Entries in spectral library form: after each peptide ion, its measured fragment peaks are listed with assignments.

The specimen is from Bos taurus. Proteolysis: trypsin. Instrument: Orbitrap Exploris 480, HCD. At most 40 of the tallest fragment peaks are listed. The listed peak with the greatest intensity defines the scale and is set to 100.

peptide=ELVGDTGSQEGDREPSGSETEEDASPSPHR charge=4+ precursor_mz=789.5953
129.102 10 int. VG-CO
136.075 7
157.097 10 int. VG
159.091 8
175.119 18 y1
185.092 8 int. PS
197.128 20
215.139 99 a2
217.082 12 int. DT
225.123 18 b2-H2O
231.097 8 int. ET
243.134 73 b2
272.124 16 int. VGD
274.104 9 int. GDT
296.196 9
297.161 25 y5^2
324.191 14 b3-H2O
340.677 11 y6^2
409.230 20 y3
496.265 10 y4
593.315 100 y5
680.347 52 y6
751.384 38 y7
771.310 17
842.360 8
866.411 43 y8
984.436 7 y18^2
995.454 32 y9
1057.424 9
1070.461 14 y20^2
1124.496 19 y10
1126.484 7
1132.444 10
1134.983 14 y21^2
1158.476 10
1199.013 7 y22^2
1225.544 16 y11
1242.525 8 y23^2
1271.036 10 y24^2
1316.531 8
Match probability: 99%